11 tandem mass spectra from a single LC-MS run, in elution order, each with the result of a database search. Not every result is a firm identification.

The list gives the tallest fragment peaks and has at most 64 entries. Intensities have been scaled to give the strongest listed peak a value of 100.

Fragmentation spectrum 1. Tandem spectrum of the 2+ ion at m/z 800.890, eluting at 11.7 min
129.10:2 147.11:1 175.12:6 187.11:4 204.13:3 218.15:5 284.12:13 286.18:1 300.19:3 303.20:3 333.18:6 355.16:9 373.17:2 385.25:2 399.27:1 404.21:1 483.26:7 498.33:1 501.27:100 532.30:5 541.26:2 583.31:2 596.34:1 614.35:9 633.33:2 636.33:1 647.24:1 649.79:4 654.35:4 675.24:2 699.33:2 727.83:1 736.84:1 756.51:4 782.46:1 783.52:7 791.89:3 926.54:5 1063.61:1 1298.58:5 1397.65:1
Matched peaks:
y1-H2O	129.10
y1	147.11
y2-NH3	187.11
y2	204.13
y3	303.20
y10++	532.30
y12++	633.33
a6	647.24
b12++	649.79
b6	675.24
b13++	699.33
b14++	727.83
prec-H2O++	791.89
y9	926.54
y10	1063.61
b12	1298.58
b13	1397.65
Putative peptide: GYDSDHPRVVGDVGK
ID confidence: 90%
Molecular formula: C68H105N21O24; Taxon: Akkermansia muciniphila

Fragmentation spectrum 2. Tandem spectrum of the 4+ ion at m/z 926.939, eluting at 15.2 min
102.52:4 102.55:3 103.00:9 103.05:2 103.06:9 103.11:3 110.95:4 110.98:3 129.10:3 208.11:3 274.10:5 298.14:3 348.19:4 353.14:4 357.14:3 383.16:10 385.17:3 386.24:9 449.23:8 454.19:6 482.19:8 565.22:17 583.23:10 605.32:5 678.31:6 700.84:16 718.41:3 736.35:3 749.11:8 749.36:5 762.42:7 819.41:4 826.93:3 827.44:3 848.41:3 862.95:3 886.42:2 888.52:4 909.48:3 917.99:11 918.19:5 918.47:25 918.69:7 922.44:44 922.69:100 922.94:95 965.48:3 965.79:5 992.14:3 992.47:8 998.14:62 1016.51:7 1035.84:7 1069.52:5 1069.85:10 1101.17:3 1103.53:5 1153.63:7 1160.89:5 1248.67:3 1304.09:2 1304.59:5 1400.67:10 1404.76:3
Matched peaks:
y1-H2O	129.10
b2-H2O	208.11
internal SGE	274.10
internal PAE	298.14
b4-NH3	353.14
y4	386.24
b5-NH3	482.19
b6-NH3	583.23
prec-H2O++++	922.44
prec-NH3++++	922.69
prec-NH3++++ 13C	922.94
y27+++	965.79
y28+++	998.14
y29+++	1035.84
y30+++	1069.52
y30+++ 13C	1069.85
Putative peptide: QPSGETLPPAEDETRFAPKENGGEHKDENSAPAAK
ID confidence: 60%
Probably mixed in: SLEAGNKHQGLLGVTGSGK (2+, m/z 926.99): y4 348.19, y5 449.23, y7 605.32, y8 718.41, y10 888.52, b9 965.48, y12 1153.63, b12 1248.67, b14 1404.76

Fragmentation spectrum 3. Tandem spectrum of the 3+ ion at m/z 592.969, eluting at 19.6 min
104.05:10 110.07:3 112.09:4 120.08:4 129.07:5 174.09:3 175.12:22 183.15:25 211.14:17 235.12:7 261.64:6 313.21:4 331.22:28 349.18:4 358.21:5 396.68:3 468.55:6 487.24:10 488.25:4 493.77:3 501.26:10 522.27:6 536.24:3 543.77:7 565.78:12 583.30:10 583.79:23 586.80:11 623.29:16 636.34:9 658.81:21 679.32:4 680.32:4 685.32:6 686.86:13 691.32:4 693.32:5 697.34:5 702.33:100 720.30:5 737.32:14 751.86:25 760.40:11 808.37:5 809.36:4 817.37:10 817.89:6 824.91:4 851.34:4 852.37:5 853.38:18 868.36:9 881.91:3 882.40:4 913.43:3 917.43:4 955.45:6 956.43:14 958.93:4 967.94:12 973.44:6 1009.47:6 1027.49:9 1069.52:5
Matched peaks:
imm. R-NH3	112.09
imm. F	120.08
b2	129.07
y1	175.12
y9++	493.77
y11++	586.80
y12++	636.34
y13++	686.86
y14++	760.40
y15++	824.91
b10-NH3	1027.49
Putative peptide: GAEFTVADRPVAETASR
ID confidence: 90%
Molecular formula: C75H121N23O27; Taxon: Akkermansia muciniphila

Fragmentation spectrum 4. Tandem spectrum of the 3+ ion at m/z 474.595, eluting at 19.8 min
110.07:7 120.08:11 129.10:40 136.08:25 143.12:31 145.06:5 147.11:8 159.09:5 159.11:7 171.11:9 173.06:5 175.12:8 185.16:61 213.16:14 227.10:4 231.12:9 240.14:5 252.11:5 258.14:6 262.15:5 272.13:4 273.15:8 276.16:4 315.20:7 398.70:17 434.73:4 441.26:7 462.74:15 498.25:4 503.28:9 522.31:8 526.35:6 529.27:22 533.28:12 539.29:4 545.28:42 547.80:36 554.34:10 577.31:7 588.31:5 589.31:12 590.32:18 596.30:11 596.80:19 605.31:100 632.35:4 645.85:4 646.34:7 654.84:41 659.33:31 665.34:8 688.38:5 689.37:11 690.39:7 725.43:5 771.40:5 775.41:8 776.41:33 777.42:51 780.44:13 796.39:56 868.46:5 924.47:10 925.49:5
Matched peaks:
imm. H	110.07
internal GL-CO	143.12
internal DG-CO	145.06
imm. W	159.09
internal GL	171.11
internal DG	173.06
y1	175.12
a2	185.16
b2	213.16
internal HN	252.11
y2	262.15
internal VDG	272.13
y4++	273.15
y6++	398.70
y7++	462.74
y9-NH3++	539.29
y4	545.28
y9++	547.80
y10-H2O++	596.30
y10-NH3++	596.80
y10++	605.31
y11-NH3++	646.34
y11++	654.84
y5	659.33
y6	796.39
y7	924.47
Putative peptide: LVDGLKHNPWSR
ID confidence: 99%
Molecular formula: C64H100N20O17; Taxon: Akkermansia muciniphila
Probably mixed in: VRGQIPELPQER (3+, m/z 474.60): b4 441.26, y4 529.27, b5 554.34, y6 771.40, b7 780.44

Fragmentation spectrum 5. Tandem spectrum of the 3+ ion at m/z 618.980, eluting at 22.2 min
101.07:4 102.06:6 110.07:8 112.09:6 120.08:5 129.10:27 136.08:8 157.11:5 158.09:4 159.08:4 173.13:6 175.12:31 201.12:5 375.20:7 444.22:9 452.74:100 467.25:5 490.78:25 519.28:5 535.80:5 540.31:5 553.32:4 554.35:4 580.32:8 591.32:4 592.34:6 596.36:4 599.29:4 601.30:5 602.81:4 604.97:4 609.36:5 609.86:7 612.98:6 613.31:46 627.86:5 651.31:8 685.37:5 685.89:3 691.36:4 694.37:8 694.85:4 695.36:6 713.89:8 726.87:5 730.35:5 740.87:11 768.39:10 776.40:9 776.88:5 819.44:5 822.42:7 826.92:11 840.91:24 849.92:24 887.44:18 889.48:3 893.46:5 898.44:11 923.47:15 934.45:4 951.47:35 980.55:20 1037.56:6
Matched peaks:
imm. Q	101.07
imm. E	102.06
imm. R-NH3	112.09
imm. F	120.08
imm. Y	136.08
y1-H2O	157.11
y1-NH3	158.09
y1	175.12
y3	375.20
y7-NH3++	444.22
y7++	452.74
b3	467.25
b4	580.32
b9++	602.81
prec-H2O+++	612.98
prec-NH3+++	613.31
y5	651.31
b5	694.37
y11++	694.85
internal PRFEAE	730.35
b11++	740.87
y12++	768.39
b6	822.42
b13++	840.91
y13++	849.92
y7-NH3	887.44
a7	923.47
b7-NH3	934.45
b7	951.47
Putative peptide: RYFLNQEPRFEAER
ID confidence: 99%
Molecular formula: C83H123N25O24; Taxon: Akkermansia muciniphila

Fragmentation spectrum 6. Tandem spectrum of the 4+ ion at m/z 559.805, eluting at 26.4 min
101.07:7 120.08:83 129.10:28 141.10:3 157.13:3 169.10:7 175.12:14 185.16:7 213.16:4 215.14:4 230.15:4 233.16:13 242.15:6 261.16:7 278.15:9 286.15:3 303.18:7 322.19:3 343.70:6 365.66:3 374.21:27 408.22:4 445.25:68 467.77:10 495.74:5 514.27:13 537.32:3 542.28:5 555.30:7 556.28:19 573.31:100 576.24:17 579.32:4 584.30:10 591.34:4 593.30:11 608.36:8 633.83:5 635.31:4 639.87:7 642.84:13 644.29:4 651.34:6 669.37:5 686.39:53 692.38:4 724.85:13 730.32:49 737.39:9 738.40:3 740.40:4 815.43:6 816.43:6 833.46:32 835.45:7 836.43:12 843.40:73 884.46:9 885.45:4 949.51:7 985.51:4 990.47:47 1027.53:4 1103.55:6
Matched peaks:
imm. F	120.08
y1	175.12
a2	185.16
b2	213.16
y2	322.19
y8++	514.27
b5	542.28
prec-H2O++++	555.30
y9-NH3++	556.28
y4	579.32
y10-H2O++	584.30
y10++	593.30
y11-H2O++	633.83
y11++	642.84
y12++	692.38
y13-NH3++	740.40
b8-H2O	835.45
b18-NH3++	949.51
y8	1027.53
Putative peptide: LVEEAPTLVVGTPDHVKEFR
ID confidence: 90%
Molecular formula: C101H162N26O31; Taxon: Akkermansia muciniphila

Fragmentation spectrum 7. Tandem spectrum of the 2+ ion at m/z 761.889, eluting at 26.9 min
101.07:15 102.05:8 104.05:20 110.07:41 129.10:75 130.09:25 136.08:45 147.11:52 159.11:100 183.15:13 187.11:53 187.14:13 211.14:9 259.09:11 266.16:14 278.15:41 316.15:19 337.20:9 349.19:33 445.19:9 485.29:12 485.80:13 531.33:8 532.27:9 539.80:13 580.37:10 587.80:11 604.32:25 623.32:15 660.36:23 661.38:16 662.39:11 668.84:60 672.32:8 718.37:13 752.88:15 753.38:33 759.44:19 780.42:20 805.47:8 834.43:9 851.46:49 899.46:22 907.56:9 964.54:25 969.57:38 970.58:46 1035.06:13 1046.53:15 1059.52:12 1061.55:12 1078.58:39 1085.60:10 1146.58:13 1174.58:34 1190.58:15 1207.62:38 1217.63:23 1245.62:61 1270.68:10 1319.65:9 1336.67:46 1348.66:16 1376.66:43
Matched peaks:
imm. Q	101.07
imm. E	102.05
imm. M	104.05
y1-H2O	129.10
y1-NH3	130.09
y1	147.11
a2	159.11
b2	187.11
internal EE	259.09
y2	278.15
b3	316.15
y3	349.19
b4	445.19
y9++	539.80
b10++	587.80
y10++	604.32
b11++	623.32
y11++	668.84
b6	672.32
y12++	718.37
prec-H2O++	752.88
prec-NH3++	753.38
y6	780.42
y7-NH3	834.43
y7	851.46
b8	899.46
y8	964.54
b9	1046.53
y9-NH3	1061.55
y9	1078.58
a10	1146.58
b10	1174.58
y10	1207.62
a11	1217.63
b11	1245.62
y11-NH3	1319.65
y11	1336.67
a12	1348.66
b12	1376.66
Putative peptide: SVEENLARFQAMK
ID confidence: 99%
Molecular formula: C65H107N19O21S; Taxon: Akkermansia muciniphila

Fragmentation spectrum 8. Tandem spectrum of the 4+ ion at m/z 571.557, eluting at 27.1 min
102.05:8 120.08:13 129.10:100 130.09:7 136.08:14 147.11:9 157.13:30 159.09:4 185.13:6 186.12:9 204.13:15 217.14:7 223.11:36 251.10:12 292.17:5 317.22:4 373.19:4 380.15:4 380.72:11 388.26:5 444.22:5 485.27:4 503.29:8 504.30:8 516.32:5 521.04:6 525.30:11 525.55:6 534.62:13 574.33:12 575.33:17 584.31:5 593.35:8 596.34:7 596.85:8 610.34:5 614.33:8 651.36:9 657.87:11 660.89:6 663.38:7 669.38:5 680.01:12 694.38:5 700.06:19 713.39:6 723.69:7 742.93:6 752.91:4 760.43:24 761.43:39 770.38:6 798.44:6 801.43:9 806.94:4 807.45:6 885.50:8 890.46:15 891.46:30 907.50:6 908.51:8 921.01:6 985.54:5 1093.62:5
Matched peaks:
imm. E	102.05
y1-H2O	129.10
y1-NH3	130.09
y1	147.11
b6	584.31
y11++	593.35
y12++	657.87
y13-NH3++	713.39
b8	770.38
Putative peptide: NKGINGADAQEALDRVGITVNK
ID confidence: 60%

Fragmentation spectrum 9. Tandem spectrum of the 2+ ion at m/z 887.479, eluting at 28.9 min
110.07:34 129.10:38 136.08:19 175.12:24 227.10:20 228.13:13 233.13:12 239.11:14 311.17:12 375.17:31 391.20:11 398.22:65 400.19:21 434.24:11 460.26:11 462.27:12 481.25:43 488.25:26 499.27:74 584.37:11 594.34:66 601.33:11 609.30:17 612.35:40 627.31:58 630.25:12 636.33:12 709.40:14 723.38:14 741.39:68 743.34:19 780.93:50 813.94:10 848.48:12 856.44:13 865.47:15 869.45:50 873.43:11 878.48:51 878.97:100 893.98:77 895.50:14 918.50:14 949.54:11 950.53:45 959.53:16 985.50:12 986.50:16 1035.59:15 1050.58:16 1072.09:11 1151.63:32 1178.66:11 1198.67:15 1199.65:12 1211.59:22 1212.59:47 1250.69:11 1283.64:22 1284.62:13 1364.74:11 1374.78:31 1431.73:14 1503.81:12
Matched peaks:
y1	175.12
b3	400.19
prec-H2O++	878.48
prec-NH3++	878.97
y9	918.50
y11	1178.66
y13	1374.78
y14	1503.81
Putative peptide: NREPVFITVGSLSAQR
ID confidence: 70%

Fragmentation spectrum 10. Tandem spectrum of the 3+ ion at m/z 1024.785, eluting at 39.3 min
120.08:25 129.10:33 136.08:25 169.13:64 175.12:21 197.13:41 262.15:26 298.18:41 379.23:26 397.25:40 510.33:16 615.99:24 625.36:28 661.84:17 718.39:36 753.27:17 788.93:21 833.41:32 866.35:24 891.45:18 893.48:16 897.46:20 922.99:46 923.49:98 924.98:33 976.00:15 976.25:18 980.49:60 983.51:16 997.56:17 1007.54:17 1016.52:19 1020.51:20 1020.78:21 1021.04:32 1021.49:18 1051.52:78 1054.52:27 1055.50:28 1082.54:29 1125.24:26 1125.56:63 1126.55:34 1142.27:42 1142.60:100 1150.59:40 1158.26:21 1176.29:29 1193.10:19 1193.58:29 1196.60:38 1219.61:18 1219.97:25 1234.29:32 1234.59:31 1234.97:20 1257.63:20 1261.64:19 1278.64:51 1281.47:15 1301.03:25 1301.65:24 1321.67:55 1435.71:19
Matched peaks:
imm. Y	136.08
y1	175.12
b7	753.27
b8	866.35
y7	891.45
y8	1054.52
y9	1125.56
b12	1281.47
y11	1321.67
y12	1435.71
Putative peptide: GNHDEEAIGEDNPAGMNPVAYNALMWTR
ID confidence: 90%
Molecular formula: C130H194N38O45S2; Taxon: Akkermansia muciniphila

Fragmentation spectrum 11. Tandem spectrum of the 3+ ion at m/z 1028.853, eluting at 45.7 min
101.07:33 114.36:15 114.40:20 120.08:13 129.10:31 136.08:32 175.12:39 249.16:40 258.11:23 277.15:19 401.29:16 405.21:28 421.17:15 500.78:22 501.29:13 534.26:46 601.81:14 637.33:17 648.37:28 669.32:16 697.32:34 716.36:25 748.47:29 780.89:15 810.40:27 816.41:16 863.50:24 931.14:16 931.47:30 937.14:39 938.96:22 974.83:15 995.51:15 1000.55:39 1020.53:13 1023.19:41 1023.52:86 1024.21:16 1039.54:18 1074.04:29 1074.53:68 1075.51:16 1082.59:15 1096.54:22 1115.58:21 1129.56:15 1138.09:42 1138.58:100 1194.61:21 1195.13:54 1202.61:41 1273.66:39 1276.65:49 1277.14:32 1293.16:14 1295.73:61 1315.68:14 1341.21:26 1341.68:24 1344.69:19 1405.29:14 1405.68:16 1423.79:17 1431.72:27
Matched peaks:
imm. Q	101.07
imm. F	120.08
imm. Y	136.08
y1	175.12
a2	249.16
internal QE	258.11
b2	277.15
y3	401.29
b3	405.21
internal QEY	421.17
y8++	500.78
b4	534.26
y10++	601.81
y11++	637.33
a5	669.32
b5	697.32
y13++	716.36
y6	748.47
b6	810.40
y7	863.50
y8	1000.55
prec-NH3+++	1023.19
y19++	1023.52
b8	1039.54
y20++	1074.04
y9	1115.58
y21-NH3++	1129.56
y21++	1138.09
y21++ 13C	1138.58
y22++	1194.61
y22++ 13C	1195.13
y10	1202.61
y11	1273.66
y12	1344.69
y13	1431.72
Putative peptide: YLQEYIKTGINMAQSAASDHDFTVLIR
ID confidence: 99%
Molecular formula: C137H214N36O43S; Taxon: Akkermansia muciniphila

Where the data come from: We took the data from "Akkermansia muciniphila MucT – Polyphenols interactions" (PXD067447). Sample from Akkermansia muciniphila ATCC BAA-835. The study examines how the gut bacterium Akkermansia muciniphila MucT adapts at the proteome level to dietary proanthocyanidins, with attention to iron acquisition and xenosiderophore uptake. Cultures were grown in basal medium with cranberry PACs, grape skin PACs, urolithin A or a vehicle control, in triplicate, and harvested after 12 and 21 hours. Conditions of this sample: strain: MucT (ATCC BAA-835); material: cells; medium: basal medium; treatment: vehicle control; time: 21 h. Protease: trypsin. Instrument = Orbitrap Exploris 480; fragmentation = HCD.